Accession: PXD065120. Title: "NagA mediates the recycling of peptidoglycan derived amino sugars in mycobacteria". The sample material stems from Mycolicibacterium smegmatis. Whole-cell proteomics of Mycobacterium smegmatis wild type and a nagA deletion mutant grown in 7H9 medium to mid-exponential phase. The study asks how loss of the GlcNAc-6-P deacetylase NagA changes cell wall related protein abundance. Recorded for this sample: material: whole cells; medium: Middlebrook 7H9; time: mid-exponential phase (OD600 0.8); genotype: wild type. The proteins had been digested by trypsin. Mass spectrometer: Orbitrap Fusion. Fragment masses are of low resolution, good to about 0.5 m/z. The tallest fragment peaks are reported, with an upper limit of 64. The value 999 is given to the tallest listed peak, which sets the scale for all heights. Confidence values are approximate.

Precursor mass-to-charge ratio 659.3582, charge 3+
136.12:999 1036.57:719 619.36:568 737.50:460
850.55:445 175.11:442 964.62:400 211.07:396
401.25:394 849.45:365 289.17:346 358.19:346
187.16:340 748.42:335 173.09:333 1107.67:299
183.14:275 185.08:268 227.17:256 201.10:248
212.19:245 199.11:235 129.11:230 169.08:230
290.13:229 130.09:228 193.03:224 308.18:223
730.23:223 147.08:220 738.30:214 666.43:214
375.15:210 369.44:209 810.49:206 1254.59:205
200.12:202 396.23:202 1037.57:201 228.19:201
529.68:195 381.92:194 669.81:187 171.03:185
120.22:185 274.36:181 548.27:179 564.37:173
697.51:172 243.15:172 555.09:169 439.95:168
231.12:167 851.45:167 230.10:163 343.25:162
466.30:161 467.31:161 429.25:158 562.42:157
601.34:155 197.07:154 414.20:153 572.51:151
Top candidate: LRPVSLALNYTEAFPER
Estimated probability: 99%
Elemental formula: C90H142N24O26
Matched intensity: 36%
Measured neutral mass: 1975.053 Da
Stretches of unproven order: L1-V4, S5-L6, P15-E16
Assignments:
m/z 136.12: imm(Y)
m/z 619.36: y5
m/z 737.50: b7
m/z 850.55: b8
m/z 175.11: y1
m/z 964.62: b9
m/z 401.25: y3
m/z 849.45: y7
m/z 748.42: y6
m/z 201.10: y3²⁺
m/z 666.43: b6
m/z 369.44: b7²⁺
m/z 120.22: imm(F)
m/z 548.27: y4
m/z 851.45: b8 M+1
m/z 466.30: b4
m/z 601.34: y5-H2O